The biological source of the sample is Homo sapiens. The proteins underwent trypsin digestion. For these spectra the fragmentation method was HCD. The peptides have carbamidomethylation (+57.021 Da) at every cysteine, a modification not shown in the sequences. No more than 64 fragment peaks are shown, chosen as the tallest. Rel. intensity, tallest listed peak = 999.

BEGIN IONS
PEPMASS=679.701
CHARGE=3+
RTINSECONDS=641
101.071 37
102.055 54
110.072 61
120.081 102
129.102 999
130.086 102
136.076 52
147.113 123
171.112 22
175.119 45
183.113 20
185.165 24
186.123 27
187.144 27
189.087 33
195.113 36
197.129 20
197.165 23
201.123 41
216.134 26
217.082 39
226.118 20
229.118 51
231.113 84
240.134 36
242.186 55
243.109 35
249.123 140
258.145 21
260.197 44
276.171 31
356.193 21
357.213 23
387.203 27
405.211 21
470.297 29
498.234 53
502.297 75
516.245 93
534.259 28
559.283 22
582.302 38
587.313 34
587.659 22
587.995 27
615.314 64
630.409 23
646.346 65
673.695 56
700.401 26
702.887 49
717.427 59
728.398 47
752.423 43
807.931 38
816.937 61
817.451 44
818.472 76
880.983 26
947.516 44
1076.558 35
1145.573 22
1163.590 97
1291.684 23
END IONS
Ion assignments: y1 at 147.113 | y2 at 260.197 | y4 at 502.297 | y6 at 717.427 | y7 at 818.472 | y8 at 947.516 | y9 at 1076.558 | y10 at 1163.590 | y10++ at 582.302 | y11 at 1291.684 | y11++ at 646.346 | y12++ at 702.887 | y13++ at 752.423 | y14++ at 816.937 | y15++ at 880.983 | y15+++ at 587.659 | b3 at 405.211 | b4 at 534.259 | y1-H2O at 129.102 | y1-NH3 at 130.086 | y2-H2O at 242.186 | y6-NH3 at 700.401 | y10-H2O at 1145.573 | y14-H2O++ at 807.931 | b3-H2O at 387.203 | b4-H2O at 516.245 | b5-H2O at 615.314 | b6-H2O at 728.398 | a1 at 102.055 | a2 at 249.123 | p-H2O+++ at 673.695 | internal-TS at 189.087 | internal-EV-CO at 201.123 | internal-KS at 216.134 | internal-SE at 217.082 | internal-EV at 229.118 | internal-KE-H2O at 240.134 | internal-NQ at 243.109 | internal-KE at 258.145 | internal-FK at 276.171 | internal-NQI at 356.193 | internal-KEV at 357.213 | internal-KEVL at 470.297 | immonium Q at 101.071 | immonium F at 120.081 | y15+++ iso1 at 587.995
Possible sequences:
#1 EFKEVLKSEETSKNQIK, near certain
Mods: none | Formula: C89H149N23O31 | Explained intensity: 83% | From protein: Ubiquitin-conjugating enzyme E2 K (UBE2K, P61086) | Position in protein: 12-28 | Precursor neutral mass: 2036.081 Da